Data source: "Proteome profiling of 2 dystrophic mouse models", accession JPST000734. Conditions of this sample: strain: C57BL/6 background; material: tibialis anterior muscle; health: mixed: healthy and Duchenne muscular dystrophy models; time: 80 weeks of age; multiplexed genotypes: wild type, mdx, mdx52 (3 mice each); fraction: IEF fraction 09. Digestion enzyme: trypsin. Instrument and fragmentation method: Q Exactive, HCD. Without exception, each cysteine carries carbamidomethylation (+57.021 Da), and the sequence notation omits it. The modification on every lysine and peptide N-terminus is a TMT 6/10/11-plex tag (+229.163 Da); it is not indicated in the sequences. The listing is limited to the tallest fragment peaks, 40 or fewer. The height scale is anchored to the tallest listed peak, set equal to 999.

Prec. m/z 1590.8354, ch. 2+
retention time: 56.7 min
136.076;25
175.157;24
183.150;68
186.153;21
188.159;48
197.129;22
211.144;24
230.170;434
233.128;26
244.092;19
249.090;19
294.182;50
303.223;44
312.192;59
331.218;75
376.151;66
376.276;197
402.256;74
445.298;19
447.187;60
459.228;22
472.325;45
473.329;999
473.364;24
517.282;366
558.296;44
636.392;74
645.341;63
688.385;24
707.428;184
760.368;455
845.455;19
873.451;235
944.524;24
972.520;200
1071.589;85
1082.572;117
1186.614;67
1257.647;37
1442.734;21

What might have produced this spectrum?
{"TADQDLVVDAGQPLTM[Oxidation]VVPYDAYPK": "very strong"}

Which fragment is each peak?
376.28	y1
473.33	y2
636.39	y3
707.43	y4
1082.57	y7
331.22	b1
402.26	b2
517.28	b3
645.34	b4
760.37	b5
873.45	b6
972.52	b7
1071.59	b8
1186.61	b9
1257.65	b10
1442.73	b12
303.22	a1
845.46	a6
944.52	a7
183.15	int(PL-CO)
197.13	int(VP)
211.14	int(PL)
244.09	int(DQ)
249.09	int(TM[Oxidation])
294.18	int(PLT-H2O)
312.19	int(PLT)
376.15	int(PYD)
447.19	int(PYDA)
459.23	int(PLTM[Oxidation])
558.30	int(PLTM[Oxidation]V)
136.08	imm(Y)
230.17	tag ion

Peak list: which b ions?
b1, b2, b3, b4, b5, b6, b7, b8, b9, b10 and b12.

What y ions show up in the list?
y1, y2, y3, y4 and y7.

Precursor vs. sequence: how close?
Theoretical m/z 1590.8306; mass error +3.0 ppm.

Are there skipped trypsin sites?
Zero missed sites.